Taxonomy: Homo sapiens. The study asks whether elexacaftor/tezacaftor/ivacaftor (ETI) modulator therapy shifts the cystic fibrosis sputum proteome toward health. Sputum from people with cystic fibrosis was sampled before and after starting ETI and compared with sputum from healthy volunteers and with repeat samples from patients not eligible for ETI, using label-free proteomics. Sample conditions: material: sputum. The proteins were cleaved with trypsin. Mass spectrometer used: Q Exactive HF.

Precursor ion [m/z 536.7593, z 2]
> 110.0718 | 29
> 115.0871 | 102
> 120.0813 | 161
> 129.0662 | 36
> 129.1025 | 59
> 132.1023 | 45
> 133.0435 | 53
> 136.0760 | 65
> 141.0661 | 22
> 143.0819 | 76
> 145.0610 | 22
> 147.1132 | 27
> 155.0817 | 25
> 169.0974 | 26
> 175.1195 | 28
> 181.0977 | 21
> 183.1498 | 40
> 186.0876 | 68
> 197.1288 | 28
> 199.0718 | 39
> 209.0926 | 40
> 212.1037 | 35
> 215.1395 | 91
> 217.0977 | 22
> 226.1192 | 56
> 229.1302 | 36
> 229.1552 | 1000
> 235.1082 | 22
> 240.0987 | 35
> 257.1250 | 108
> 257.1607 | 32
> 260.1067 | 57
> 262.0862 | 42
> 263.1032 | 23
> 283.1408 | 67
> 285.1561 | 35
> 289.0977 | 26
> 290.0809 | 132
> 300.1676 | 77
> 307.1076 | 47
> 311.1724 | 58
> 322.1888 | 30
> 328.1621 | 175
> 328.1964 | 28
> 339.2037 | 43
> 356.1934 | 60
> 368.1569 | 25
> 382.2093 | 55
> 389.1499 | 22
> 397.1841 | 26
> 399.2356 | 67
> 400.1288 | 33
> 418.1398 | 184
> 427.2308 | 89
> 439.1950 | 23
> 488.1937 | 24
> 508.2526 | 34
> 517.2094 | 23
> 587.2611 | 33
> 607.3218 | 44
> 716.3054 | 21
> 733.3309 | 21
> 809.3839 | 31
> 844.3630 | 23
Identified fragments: y1 at 132.10, y2 at 229.16, b2 at 143.08, b4 at 257.13, b5 at 328.16, b6 at 427.23, b7 at 587.26, b8 at 716.31, b9 at 844.36, y3-H2O at 339.20, a2 at 115.09, a4 at 229.13, a5 at 300.17, a6 at 399.24, int(AG) at 129.07, int(AGG) at 186.09, int(QP) at 226.12, int(VC(+57.02)) at 260.11, int(C(+57.02)E-CO) at 262.09, int(GGAV) at 285.16, int(C(+57.02)E) at 290.08, int(VC(+57.02)E) at 389.15, int(C(+57.02)EQ-H2O) at 400.13, int(C(+57.02)EQ) at 418.14, int(VC(+57.02)EQ) at 517.21, immonium C(cam) at 133.04
Potential peptides:
- AAGGAVC(+57.02)EQPL - 99%
Chemical formula: C44H73N13O16S
Calculated monoisotopic mass: 1071.5019 Da
Backbone bonds with an ion: 8 of 10
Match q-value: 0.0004
Protein: Mucin-5B (MUC5B, Q9HC84)
Protein's organism: Homo sapiens
Measured neutral mass: 1071.504 Da
Termini: one end was not made by the enzyme
Order not shown by the fragments: none